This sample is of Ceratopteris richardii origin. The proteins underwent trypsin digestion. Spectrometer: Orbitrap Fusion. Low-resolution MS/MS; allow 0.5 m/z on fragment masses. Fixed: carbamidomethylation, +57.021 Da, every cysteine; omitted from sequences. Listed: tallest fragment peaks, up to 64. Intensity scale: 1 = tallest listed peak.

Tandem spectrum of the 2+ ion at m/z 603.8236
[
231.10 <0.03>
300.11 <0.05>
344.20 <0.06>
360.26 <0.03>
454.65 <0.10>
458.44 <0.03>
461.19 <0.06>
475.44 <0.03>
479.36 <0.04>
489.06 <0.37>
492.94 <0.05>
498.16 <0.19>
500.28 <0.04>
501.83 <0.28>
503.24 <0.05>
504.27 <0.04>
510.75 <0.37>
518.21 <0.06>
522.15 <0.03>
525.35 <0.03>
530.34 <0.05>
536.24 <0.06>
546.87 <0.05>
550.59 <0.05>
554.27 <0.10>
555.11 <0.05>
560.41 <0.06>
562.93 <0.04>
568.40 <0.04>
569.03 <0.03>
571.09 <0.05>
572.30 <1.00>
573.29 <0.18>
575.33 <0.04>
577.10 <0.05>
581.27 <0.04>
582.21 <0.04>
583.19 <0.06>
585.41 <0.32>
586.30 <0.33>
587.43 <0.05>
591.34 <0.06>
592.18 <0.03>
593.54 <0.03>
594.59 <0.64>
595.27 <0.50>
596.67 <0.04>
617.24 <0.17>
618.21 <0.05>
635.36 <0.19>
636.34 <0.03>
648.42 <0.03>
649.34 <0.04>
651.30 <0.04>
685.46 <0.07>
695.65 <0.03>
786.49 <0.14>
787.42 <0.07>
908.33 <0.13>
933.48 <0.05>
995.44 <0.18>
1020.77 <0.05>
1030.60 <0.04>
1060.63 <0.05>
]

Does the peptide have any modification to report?
Yes, as follows: oxidation on M4.

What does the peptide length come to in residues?
11 amino acid residues.

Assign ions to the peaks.
572.30 (y5) | 594.59 (prec-H2O^2+) | 510.75 (y9^2+) | 501.83 (y9-H2O^2+) | 635.36 (b6) | 573.29 (y5 iso1) | 617.24 (b6-H2O) | 786.49 (y7) | 554.27 (y10^2+ or y5-H2O) | 685.46 (y6) | 787.42 (y7 iso1) | 933.48 (y8) | 618.21 (b6-H2O iso1) | 1060.63 (b10) | 636.34 (b6 iso1) | 522.15 (b5) | 475.44 (y4)

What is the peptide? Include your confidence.
VSSM(+15.99)TIPSLQK - 99%